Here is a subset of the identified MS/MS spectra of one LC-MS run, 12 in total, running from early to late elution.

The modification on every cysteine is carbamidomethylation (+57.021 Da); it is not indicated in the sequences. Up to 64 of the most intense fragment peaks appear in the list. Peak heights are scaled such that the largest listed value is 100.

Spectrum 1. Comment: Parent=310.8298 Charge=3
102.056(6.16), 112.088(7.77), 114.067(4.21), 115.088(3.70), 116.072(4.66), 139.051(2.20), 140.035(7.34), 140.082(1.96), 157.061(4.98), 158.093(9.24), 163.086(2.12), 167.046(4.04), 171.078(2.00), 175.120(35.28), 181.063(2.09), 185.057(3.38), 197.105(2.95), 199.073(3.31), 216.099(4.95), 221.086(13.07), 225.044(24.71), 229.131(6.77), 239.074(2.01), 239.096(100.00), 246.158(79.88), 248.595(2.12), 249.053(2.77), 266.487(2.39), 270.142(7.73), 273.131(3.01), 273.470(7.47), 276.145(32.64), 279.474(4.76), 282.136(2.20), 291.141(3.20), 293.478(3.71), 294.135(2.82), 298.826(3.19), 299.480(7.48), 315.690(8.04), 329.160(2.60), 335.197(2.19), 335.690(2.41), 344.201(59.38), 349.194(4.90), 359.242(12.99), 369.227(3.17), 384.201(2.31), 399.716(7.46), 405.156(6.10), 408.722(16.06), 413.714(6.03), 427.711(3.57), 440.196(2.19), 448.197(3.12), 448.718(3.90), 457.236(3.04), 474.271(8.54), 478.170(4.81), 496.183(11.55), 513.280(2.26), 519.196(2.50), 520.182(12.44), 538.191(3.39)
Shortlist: {"NEGRDLAR": 0.99}
Fragment matches: 246.158: y2, 344.201: y6^2, 175.120: y1, 408.722: y7^2, 359.242: y3, 158.093: y1-17, 474.271: y4, 315.690: y5^2, 112.088: immonium R-17, 399.716: y7-18^2, 229.131: y2-17, 102.056: immonium E, 216.099: a2, 329.160: int(GRD), 335.690: y6-17^2, 335.197: y6-18^2, 440.196: b4-17

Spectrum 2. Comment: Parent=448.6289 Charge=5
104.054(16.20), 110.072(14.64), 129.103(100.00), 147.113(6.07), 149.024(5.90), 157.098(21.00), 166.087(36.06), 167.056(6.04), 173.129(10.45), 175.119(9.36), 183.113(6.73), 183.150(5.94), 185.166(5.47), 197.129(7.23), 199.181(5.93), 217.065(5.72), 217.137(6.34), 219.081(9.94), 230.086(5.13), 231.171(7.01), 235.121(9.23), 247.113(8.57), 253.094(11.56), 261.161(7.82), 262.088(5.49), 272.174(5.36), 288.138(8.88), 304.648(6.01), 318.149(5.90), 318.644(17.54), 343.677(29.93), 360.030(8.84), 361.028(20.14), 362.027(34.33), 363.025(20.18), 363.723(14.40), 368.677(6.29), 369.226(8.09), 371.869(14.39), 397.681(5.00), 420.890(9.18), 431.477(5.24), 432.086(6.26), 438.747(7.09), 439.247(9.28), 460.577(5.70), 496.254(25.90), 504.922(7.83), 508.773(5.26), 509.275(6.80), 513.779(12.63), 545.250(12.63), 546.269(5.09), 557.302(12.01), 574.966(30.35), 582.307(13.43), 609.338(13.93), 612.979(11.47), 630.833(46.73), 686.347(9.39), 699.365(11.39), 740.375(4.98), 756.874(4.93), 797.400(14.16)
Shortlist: {"GVVM[Oxidation]NPIDHPHGGGEGRAPIGR": 0.90}
Fragment matches: 129.103: a2, 630.833: y13^2, 574.966: y17^3, 157.098: b2, 104.054: immonium M, 110.072: immonium H, 363.723: y7^2, 582.307: y12^2, 513.779: y11^2, 612.979: y18^3, 699.365: y14^2, 175.119: y1, 420.890: y13^3, 504.922: y15^3, 756.874: y15^2

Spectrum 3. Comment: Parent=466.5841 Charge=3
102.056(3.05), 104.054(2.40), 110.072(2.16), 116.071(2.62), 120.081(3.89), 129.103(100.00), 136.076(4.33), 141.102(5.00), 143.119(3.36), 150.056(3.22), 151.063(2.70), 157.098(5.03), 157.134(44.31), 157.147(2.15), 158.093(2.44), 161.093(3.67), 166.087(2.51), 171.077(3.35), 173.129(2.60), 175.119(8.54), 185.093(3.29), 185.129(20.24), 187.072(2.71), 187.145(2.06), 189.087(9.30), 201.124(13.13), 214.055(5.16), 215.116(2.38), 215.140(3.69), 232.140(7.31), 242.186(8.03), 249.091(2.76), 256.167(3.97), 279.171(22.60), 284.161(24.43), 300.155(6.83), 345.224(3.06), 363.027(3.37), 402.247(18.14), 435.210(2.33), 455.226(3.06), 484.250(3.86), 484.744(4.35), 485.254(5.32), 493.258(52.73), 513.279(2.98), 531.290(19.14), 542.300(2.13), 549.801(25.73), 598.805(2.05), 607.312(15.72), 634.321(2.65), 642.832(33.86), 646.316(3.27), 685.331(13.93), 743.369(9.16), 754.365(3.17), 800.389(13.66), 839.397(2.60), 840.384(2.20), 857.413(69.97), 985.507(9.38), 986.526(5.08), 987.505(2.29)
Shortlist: {"IADIKGGPDEGLGR": 0.99}
Fragment matches: 857.413: y9, 493.258: y10^2, 157.134: a2, 642.832: y13^2, 549.801: y11^2, 185.129: b2, 531.290: y5, 402.247: y4, 607.312: y12^2, 800.389: y8, 985.507: y10, 743.369: y7, 175.119: y1, 242.186: int(IK), 232.140: y2, 300.155: b3, 484.744: y10-17^2, 484.250: y10-18^2, 646.316: y6, 345.224: y3, 102.056: immonium E, 513.279: y5-18, 187.072: int(AD), 634.321: y13-17^2, 839.397: y9-18, 158.093: y1-17, 215.116: y2-17, 840.384: y9-17, 598.805: y12-17^2

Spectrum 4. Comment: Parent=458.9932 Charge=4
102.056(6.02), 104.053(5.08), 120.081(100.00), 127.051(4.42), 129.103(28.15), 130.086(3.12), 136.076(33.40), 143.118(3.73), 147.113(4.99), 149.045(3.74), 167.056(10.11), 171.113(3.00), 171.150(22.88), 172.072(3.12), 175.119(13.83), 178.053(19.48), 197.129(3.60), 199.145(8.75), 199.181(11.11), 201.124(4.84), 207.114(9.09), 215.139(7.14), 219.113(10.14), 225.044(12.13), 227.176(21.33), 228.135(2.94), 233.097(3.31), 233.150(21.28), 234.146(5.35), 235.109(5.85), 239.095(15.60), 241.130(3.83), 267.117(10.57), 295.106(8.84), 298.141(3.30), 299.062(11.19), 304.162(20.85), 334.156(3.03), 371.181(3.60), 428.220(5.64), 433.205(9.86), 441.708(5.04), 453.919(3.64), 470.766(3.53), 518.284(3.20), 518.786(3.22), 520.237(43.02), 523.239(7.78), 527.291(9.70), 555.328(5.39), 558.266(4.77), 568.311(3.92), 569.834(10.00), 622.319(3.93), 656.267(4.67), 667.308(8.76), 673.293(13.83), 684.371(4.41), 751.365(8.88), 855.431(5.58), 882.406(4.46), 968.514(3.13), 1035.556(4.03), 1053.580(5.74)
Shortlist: {"VVKEARPEGSIFSEER": 0.90}
Fragment matches: 120.081: immonium F, 520.237: y4, 171.150: a2, 304.162: y2, 175.119: y1, 433.205: y3, 527.291: b10^2, 667.308: y5, 199.145: b2, 102.056: immonium E, 1053.580: b10, 1035.556: b10-18, 518.786: b10-18^2 isotope, 518.284: b10-18^2, 334.156: y5^2
Probable co-eluting peptide: TREGNDLYMEMKESK [z=4] - 147.113: y1, 234.146: y2, 558.266: b5, 673.293: b6, 751.365: y6, 882.406: y7

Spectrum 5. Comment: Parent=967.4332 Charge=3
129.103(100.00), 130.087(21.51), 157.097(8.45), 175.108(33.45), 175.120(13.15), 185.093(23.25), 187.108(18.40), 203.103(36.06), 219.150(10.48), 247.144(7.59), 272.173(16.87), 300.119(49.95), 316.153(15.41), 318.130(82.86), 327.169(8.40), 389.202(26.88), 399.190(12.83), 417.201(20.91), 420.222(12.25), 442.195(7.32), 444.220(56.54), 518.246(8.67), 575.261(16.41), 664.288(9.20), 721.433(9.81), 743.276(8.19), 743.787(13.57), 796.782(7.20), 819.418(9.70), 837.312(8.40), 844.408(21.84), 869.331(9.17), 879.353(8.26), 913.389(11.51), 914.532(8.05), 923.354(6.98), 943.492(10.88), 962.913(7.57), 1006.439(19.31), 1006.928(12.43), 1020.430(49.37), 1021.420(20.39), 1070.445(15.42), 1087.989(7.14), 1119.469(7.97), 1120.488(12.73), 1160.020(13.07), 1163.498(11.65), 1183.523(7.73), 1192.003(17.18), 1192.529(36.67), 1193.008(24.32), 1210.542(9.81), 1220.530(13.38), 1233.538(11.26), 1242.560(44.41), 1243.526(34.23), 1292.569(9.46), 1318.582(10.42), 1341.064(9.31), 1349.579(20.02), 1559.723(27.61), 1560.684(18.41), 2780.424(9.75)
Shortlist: {"TTDVTGSVESVETDKGEETNM[Oxidation]VMPGDR": 0.85}
Fragment matches: 318.130: b3, 444.220: y4, 300.119: b3-18, 1242.560: y23^2, 203.103: b2, 175.108: a2, 389.202: a4, 185.093: b2-18, 417.201: b4, 1349.579: y25^2, 187.108: int(SV), 1192.003: y22^2, 575.261: b6, 1070.445: y19^2, 316.153: int(TDV), 1220.530: b23-17^2, 175.120: y1, 1160.020: y22-64^2, 399.190: b4-18, 1163.498: b22^2, 1233.538: y23-18^2, 1210.542: y23-64^2, 1341.064: y25-17^2, 518.246: b5, 1183.523: y22-17^2

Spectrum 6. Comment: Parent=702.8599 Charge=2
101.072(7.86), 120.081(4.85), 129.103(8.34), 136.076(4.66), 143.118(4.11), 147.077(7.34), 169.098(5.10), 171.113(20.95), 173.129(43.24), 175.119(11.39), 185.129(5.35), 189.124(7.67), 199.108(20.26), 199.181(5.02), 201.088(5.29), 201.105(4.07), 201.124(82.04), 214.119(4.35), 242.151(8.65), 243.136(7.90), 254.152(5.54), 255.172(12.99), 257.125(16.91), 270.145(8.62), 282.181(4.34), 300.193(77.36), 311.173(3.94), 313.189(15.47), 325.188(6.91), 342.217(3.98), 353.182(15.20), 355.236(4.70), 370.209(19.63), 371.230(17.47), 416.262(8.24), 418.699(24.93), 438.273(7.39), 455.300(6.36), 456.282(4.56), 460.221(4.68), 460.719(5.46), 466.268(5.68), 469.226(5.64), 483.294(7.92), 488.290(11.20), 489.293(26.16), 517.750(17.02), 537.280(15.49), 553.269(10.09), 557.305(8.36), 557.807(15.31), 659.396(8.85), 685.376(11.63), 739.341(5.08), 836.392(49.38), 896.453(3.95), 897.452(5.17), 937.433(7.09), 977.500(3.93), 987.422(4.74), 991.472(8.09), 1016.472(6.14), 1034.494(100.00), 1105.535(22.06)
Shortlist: {"SLVAPTPSDFQSR": 0.99}
Fragment matches: 1034.494: y9, 201.124: b2, 300.193: b3, 836.392: y7, 173.129: a2, 418.699: y7^2, 1105.535: y10, 171.113: int(VA), 199.108: int(PT), 371.230: b4, 517.750: y9^2, 537.280: y4, 175.119: y1, 553.269: y10^2, 270.145: int(APT), 101.072: immonium Q, 937.433: y8, 469.226: y8^2, 460.719: y8-18^2 isotope, 169.098: int(AP), 739.341: y6, 120.081: immonium F, 460.221: y8-18^2, 282.181: b3-18, 143.118: int(VA-28)

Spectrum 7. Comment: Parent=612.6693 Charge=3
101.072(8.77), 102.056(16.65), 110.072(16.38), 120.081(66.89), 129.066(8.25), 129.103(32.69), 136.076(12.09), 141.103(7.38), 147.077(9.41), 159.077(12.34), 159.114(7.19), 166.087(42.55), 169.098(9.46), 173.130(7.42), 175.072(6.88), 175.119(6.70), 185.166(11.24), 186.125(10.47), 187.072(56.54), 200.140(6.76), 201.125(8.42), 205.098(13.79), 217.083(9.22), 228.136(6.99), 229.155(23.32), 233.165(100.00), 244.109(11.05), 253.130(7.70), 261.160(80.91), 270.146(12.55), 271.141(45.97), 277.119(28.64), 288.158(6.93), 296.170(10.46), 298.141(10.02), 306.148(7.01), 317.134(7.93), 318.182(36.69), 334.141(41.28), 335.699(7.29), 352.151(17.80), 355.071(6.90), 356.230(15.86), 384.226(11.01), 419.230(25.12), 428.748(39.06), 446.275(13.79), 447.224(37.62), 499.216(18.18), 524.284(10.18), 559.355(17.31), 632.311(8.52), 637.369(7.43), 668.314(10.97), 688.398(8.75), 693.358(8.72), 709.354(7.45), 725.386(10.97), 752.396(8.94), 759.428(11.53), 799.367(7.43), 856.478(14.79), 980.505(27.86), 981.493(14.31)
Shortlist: {"SSIVHIDIDPAEIGKNK": 0.99}
Fragment matches: 261.160: y2, 428.748: y8^2, 129.103: y1-18, 980.505: b9, 559.355: y5, 102.056: immonium E, 110.072: immonium H, 856.478: y8, 446.275: y4, 270.146: b3-18, 759.428: y7, 725.386: y13^2, 524.284: b5, 298.141: int(PAE), 147.077: a2, 752.396: b7, 688.398: y6, 637.369: b6, 335.699: y6-18^2, 288.158: b3, 175.072: b2

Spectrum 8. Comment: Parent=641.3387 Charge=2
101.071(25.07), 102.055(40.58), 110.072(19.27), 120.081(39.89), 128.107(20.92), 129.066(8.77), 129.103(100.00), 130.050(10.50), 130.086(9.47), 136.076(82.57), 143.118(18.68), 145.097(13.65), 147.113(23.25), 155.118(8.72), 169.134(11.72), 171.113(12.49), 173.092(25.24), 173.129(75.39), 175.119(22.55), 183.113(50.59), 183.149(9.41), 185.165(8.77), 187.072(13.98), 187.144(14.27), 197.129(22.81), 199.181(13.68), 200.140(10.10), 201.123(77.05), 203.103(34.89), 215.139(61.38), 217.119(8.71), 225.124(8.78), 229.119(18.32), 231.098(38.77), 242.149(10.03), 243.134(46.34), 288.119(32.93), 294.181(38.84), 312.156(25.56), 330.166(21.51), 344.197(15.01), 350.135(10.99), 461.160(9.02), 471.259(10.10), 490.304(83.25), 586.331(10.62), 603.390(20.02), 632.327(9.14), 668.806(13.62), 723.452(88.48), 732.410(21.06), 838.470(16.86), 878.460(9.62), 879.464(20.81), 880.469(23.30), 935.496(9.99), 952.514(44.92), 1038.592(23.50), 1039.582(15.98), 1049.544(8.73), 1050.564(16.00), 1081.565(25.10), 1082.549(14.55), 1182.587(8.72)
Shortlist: {"VTEGYELPVFK": 0.99}
Fragment matches: 129.103: y1-18, 490.304: y4, 136.076: immonium Y, 201.123: b2, 173.129: a2, 183.113: b2-18, 952.514: y8, 102.055: immonium E, 120.081: immonium F, 294.181: y2, 288.119: int(TEG), 312.156: b3-18, 1081.565: y9, 147.113: y1, 330.166: b3, 603.390: y5, 344.197: int(PVF), 350.135: int(EGY), 935.496: y8-17, 878.460: y7-17, 130.086: y1-17, 632.327: precursor-18^2

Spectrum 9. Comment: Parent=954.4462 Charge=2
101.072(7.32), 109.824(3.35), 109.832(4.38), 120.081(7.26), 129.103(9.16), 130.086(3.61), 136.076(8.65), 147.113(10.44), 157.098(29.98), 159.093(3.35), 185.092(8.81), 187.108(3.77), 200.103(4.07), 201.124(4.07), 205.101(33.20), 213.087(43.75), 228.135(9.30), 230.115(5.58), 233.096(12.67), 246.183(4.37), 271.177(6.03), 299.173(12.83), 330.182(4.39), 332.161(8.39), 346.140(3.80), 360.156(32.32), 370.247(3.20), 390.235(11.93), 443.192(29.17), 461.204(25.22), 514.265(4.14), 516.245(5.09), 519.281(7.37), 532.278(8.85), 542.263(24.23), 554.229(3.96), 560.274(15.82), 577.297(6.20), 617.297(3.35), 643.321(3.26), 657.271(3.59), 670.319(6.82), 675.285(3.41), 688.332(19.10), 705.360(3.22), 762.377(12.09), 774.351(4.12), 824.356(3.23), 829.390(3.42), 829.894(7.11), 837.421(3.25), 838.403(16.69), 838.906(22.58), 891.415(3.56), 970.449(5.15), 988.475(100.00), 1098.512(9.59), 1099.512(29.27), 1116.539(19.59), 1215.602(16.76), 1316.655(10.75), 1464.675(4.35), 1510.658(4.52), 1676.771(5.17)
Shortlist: {"TMPDFTVQPEGWEGSVK": 0.99}
Fragment matches: 988.475: y9, 213.087: int(PD), 205.101: a2, 360.156: int(PDF), 1099.512: y10-17, 461.204: int(PDFT), 838.906: y15^2 isotope, 1116.539: y10, 688.332: y6-17, 1215.602: y11, 838.403: y15^2, 560.274: int(PDFTV), 233.096: b2, 762.377: y7, 390.235: y4, 1316.655: y12, 147.113: y1, 1098.512: y10-18, 228.135: int(VQ), 129.103: y1-18, 185.092: int(PD-28), 519.281: y5, 101.072: immonium Q, 120.081: immonium F, 829.894: y15-17^2, 246.183: y2, 774.351: b7-18, 201.124: int(TV), 187.108: int(SV), 130.086: y1-17, 891.415: y8, 829.390: y15-18^2, 675.285: b6-18, 159.093: immonium W, 705.360: y6

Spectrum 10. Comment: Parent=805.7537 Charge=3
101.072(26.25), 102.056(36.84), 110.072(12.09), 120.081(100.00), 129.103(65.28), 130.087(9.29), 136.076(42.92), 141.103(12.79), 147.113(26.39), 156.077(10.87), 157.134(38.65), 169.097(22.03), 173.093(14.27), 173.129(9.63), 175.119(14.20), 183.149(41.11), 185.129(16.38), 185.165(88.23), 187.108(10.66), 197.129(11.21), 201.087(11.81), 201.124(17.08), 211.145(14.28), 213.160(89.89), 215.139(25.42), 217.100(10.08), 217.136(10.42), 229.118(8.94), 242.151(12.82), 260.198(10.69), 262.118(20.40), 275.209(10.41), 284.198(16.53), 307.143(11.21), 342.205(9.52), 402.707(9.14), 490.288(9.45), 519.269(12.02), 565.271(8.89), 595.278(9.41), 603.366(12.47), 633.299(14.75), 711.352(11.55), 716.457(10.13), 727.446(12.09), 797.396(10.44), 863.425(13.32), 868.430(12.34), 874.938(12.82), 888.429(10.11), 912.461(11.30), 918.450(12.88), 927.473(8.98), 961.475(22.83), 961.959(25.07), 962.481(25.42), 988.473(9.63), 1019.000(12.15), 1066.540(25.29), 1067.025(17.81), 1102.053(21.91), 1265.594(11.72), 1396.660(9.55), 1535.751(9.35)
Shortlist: {"LVAPISVAEEAAEDDSSEITIKK": 0.90}
Fragment matches: 213.160: b2, 185.165: a2, 129.103: y1-18, 102.056: immonium E, 147.113: y1, 1066.540: y20^2, 961.475: y18^2, 1102.053: y21^2, 284.198: b3, 275.209: y2, 1535.751: y14, 130.087: y1-17

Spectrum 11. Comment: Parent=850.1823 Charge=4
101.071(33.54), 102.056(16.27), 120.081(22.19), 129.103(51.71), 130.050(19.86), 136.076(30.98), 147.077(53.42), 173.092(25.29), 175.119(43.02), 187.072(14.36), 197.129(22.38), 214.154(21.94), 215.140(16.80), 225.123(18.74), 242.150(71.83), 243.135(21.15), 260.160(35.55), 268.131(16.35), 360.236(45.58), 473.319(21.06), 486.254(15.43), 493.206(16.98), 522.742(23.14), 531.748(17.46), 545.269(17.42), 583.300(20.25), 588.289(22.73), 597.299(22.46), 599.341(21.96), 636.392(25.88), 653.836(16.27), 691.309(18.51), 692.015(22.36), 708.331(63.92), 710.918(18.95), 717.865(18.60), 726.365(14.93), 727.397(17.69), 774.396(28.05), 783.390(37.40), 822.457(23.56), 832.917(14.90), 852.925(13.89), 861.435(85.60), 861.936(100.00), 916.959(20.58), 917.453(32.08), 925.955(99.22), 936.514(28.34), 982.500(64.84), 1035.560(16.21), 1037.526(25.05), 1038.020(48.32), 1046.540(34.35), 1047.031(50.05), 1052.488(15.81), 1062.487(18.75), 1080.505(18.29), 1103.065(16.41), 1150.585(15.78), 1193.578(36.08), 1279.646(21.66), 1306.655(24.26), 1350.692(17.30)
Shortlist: {"SKSNQYPSTSLIQIEGVNTAEDVNWYLGKR": 0.99}
Fragment matches: 861.936: y15^2 isotope, 925.955: y16^2, 861.435: y15^2, 242.150: int(IQ), 982.500: y17^2, 708.331: b6, 1038.020: y18-17^2, 360.236: y3, 175.119: y1, 783.390: y13^2, 1193.578: b11, 1046.540: y18^2, 101.071: immonium Q, 917.453: y16-17^2, 136.076: immonium Y, 936.514: y7, 774.396: b14^2, 636.392: y5, 173.092: int(TA), 1037.526: y18-18^2, 1306.655: b12, 822.457: y6, 588.289: b11-18^2, 597.299: b11^2, 599.341: int(PSTSLI), 214.154: int(IQ-28), 1279.646: y10, 243.135: int(IE), 473.319: y4, 916.959: b17^2, 1062.487: b10-18, 225.123: int(IE-18), 717.865: b13^2, 691.309: b6-17, 1080.505: b10, 531.748: b10-18^2, 545.269: b5, 1350.692: y11, 493.206: int(SNQY), 215.140: int(IE-28), 1103.065: y19^2, 102.056: immonium E, 653.836: b12^2, 1035.560: y8, 1150.585: y9, 486.254: int(PSTSL), 726.365: y12^2, 832.917: y14^2, 187.072: int(EG), 852.925: y15-17^2

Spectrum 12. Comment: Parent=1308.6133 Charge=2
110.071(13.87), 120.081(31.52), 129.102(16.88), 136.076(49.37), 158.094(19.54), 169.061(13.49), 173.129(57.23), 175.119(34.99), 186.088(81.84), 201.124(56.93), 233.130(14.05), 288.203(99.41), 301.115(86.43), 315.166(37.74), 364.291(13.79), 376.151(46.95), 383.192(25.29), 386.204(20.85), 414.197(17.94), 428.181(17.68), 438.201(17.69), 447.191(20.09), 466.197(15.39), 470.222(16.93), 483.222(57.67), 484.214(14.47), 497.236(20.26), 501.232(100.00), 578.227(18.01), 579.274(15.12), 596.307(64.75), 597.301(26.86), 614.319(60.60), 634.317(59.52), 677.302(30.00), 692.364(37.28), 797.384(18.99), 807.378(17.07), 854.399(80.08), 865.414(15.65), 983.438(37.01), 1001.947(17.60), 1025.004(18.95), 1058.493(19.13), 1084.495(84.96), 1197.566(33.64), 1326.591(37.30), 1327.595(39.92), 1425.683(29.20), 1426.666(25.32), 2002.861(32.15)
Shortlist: {"TVNADLPYDAMVELTEGYSGSDIR": 0.99}
Fragment matches: 501.232: b5, 288.203: y2, 301.115: int(NAD), 1084.495: y10, 186.088: int(NA), 854.399: y8, 596.307: b6-18, 614.319: b6, 634.317: y6, 483.222: b5-18, 173.129: a2, 201.124: b2, 136.076: immonium Y, 376.151: int(PYD), 315.166: b3, 983.438: y9, 175.119: y1, 1197.566: y11, 677.302: int(PYDAMV), 1425.683: y13, 386.204: b4, 447.191: int(PYDA), 158.094: y1-17, 1058.493: y19^2, 797.384: y7, 578.227: int(PYDAM), 414.197: int(NADL), 1001.947: y18^2

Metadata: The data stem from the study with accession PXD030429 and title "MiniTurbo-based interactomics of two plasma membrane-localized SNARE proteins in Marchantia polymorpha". Origin (species): Marchantia polymorpha. The proteins were cleaved with trypsin. Run on Q Exactive, fragmented with HCD.